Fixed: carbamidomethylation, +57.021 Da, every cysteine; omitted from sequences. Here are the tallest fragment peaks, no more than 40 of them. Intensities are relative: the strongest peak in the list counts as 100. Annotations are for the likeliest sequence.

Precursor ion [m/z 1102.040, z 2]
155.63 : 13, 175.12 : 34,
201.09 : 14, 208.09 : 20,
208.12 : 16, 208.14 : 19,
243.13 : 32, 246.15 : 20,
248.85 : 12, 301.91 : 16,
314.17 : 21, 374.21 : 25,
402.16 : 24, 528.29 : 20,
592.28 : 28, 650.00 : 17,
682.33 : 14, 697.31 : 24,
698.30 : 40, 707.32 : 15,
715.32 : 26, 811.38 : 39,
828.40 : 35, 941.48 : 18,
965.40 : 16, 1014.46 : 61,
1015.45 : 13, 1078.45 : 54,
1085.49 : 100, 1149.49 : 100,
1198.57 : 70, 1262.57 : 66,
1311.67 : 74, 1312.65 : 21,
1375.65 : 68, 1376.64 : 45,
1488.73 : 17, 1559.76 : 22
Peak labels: 175.12 [y1 +R], 246.15 [y2 +A], 374.21 [y3 +Q], 592.28 [y5 +M[+15.9949]A], 707.32 [y6 +D], 1078.45 [y9 +NEQ], 1149.49 [y10 +A], 1262.57 [y11 +L], 1375.65 [y12 +L], 1488.73 [y13 +I], 1559.76 [y14 +A], 243.13 [b2 +LE], 314.17 [b3 +A], 715.32 [b7], 828.40 [b8 +I], 941.48 [b9 +L], 528.29 [y5-CH4SO], 1014.46 [y9-CH4SO], 1085.49 [y10-CH4SO], 697.31 [b7-H2O], 698.30 [b7-NH3], 811.38 [b8-NH3], 201.09 [int. EA], 402.16 [int. EANS]
Likeliest peptide: LEANSEAILLANEQDM[+15.9949]AQAR
Match probability: 99%
Modifications: oxidation on M16 | Chemical formula: C90H151N27O35S | Theoretical neutral mass: 2202.0587 Da | Matched intensity: 71% | Measured neutral mass: 2202.065 Da | Residues whose order the peaks leave open: L1-E2, N4-E6, N12-Q14, M16-A17

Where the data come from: Digested with trypsin. Peptides were fragmented with HCD and the spectra were recorded on Q Exactive.